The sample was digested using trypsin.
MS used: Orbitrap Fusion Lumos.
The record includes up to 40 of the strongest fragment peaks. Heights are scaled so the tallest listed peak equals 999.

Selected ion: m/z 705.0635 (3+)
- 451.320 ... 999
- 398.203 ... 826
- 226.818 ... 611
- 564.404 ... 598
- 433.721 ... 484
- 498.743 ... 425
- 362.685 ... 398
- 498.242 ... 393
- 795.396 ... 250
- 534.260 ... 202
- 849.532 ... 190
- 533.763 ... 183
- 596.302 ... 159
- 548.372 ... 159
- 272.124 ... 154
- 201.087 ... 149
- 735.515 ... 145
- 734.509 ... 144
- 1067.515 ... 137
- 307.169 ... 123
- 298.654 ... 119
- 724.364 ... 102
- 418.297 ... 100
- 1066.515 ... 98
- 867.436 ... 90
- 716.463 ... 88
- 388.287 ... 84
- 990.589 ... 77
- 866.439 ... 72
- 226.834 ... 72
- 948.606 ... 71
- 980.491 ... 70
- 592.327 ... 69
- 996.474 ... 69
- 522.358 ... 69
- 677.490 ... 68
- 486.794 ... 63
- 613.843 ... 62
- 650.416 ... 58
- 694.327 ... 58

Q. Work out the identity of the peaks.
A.
272.124: AAE internal
451.320: y1
564.404: y2
596.302: b3
677.490: y3
724.364: b4
734.509: y4
795.396: b5
849.532: y5
866.439: b6
948.606: y6
1066.515: b8

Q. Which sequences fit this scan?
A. (+304.21)-SGM(+15.99)QAAEAVVDGLIK(+304.21) 99%

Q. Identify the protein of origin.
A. Electron transfer flavoprotein-ubiquinone oxidoreductase (etf-QO, Q6MPB3), residues 363 to 377.

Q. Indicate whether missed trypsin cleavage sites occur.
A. There are none.

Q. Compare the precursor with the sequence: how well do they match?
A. The theoretical m/z is 705.0655, which gives an error of -2.8 ppm.

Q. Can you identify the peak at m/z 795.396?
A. The ion at m/z 795.396 is b5, corresponding to the first 5 residues (SGMQA), charge 1+.